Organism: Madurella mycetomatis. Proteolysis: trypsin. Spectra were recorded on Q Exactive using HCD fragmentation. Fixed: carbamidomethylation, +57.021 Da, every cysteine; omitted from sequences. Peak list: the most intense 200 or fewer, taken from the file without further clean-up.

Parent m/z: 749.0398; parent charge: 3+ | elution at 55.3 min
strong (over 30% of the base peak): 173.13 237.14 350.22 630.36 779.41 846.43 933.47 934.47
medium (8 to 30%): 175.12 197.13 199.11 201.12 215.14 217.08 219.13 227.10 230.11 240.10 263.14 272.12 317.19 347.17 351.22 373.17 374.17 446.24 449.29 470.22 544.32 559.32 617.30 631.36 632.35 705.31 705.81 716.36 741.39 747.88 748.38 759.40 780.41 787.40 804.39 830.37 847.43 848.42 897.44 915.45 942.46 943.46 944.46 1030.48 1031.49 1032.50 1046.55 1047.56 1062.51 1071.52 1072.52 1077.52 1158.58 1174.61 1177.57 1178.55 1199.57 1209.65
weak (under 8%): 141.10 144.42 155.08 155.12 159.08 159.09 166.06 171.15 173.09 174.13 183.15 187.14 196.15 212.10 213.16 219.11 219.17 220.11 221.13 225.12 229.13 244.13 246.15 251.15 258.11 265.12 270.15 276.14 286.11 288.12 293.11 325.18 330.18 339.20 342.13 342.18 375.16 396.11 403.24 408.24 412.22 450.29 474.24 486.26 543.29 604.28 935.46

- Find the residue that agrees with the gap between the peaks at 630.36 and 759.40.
  With a residue mass of 129.04, glutamate (E) matches the gap of 129.04.

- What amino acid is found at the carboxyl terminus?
  Arginine (R).

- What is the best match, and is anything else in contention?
  VHLVSNEYEQLSSEALEAAR
Probability: 0.99

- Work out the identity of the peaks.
  173.13 int. LS-CO | 174.13 int. LS-CO isotope | 175.12 y1+ | 201.12 int. LS | 213.16 int. LV | 217.08 int. SE | 229.13 y2-NH3+ | 230.11 int. EQ-CO | 237.14 b2+ | 240.10 int. EQ-H2O | 246.15 y2+ | 251.15 int. HL | 258.11 int. EQ | 265.12 int. EY-CO | 272.12 int. EAA | 288.12 int. SEA | 293.11 int. EY | 317.19 y3+ | 350.22 b3+ | 351.22 b3+ isotope | 446.24 y4+ | 449.29 b4+ | 450.29 b4+ isotope | 559.32 y5+ | 630.36 y6+ | 631.36 y6+ isotope | 632.35 b6-H2O+ | 741.39 y7-H2O+ | 759.40 y7+ | 779.41 b7+ | 780.41 b7+ isotope | 846.43 y8+ | 847.43 y8+ isotope | 915.45 y9-H2O+ | 933.47 y9+ | 934.47 y9+ isotope | 942.46 b8+ | 943.46 b8+ isotope | 944.46 b8+ 2nd isotope | 1046.55 y10+ | 1047.56 y10+ isotope | 1071.52 b9+ | 1072.52 b9+ isotope | 1174.61 y11+ | 1199.57 b10+

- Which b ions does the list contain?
  b2, b3, b4, b7, b8, b9 and b10.